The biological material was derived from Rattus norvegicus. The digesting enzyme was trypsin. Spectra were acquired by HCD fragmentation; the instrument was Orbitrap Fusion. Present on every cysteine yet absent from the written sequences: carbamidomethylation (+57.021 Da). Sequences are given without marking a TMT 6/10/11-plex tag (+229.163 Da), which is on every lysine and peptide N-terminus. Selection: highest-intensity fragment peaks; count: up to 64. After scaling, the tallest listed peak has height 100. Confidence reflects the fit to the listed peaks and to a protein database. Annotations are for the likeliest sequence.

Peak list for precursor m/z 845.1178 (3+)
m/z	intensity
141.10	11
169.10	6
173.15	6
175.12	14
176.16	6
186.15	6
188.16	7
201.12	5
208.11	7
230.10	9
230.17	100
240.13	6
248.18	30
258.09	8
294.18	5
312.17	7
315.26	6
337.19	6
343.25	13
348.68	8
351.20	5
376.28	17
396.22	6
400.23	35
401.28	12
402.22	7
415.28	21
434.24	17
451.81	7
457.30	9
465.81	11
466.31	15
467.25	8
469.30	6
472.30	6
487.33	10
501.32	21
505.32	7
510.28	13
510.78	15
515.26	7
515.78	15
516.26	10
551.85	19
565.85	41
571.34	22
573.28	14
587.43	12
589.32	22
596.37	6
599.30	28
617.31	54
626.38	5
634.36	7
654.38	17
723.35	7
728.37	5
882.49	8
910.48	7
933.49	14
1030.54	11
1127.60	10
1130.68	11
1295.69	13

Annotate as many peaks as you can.
175.12 -> y1+, 400.23 -> y4+, 515.26 -> y5+, 723.35 -> y7+, 933.49 -> y9+, 467.25 -> y9++, 1030.54 -> y10+, 515.78 -> y10++, 1127.60 -> y11+, 1295.69 -> y13+, 402.22 -> b2+, 516.26 -> b4+, 617.31 -> b5+, 910.48 -> b8+, 312.17 -> y3-NH3+, 599.30 -> b5-H2O+, 589.32 -> a5+, 882.49 -> a8+, 240.13 -> APA internal, 294.18 -> PPV internal, 337.19 -> APAP internal, 351.20 -> PPVG internal, 230.17 -> tag ion

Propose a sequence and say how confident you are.
GDGGTPPVGTVAPAPPPLAHDAPGR (0.99)

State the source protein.
Euchromatic histone lysine methyltransferase 2 (Ehmt2, A0ABK0L391), residues 725 to 749.